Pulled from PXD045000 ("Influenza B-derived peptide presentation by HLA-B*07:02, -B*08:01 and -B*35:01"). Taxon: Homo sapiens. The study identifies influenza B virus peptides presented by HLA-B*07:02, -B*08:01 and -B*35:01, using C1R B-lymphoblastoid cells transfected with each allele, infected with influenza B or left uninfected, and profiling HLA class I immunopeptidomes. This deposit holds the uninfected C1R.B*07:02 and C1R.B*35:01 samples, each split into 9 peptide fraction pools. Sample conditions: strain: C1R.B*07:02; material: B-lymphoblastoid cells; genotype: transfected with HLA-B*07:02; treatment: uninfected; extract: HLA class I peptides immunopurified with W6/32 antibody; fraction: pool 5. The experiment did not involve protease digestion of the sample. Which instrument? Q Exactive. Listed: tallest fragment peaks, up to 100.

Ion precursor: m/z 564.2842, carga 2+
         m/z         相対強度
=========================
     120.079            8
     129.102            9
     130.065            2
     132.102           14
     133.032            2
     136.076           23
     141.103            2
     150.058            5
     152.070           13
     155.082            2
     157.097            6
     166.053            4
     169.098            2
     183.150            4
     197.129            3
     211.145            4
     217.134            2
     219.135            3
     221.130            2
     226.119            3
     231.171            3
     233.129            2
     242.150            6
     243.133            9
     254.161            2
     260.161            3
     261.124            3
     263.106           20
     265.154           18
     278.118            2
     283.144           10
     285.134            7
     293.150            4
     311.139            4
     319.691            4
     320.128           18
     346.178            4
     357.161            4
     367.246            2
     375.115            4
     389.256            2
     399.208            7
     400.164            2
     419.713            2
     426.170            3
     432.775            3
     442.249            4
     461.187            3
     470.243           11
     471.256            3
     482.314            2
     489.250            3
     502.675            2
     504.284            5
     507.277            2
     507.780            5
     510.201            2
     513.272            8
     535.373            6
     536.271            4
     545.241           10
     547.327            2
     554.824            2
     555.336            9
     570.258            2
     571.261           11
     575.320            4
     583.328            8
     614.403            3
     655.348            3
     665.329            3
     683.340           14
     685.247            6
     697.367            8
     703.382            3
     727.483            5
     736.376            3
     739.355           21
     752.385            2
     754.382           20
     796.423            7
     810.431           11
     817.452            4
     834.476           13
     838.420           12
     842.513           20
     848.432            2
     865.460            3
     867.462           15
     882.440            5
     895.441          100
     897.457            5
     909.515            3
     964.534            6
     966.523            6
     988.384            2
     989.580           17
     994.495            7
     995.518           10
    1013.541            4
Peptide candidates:
1. LPMGALPQGPM[+15.9949] - good, 90%
Formula: C49H82N12O14S2
Explained intensity: 15%
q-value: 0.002
Neutral mass: 1126.554 Da
Fragment ions:
mz,ion
166.053,y1 +M[+15.9949]
263.106,y2 +P
320.128,y3 +G
545.241,y5 +PQ
211.145,b2 +LP
399.208,b4 +MG
470.243,b5 +A
583.328,b6 +L
865.460,b9 +PQG
848.432,b9-NH3
183.150,a2
442.249,a5
555.336,a6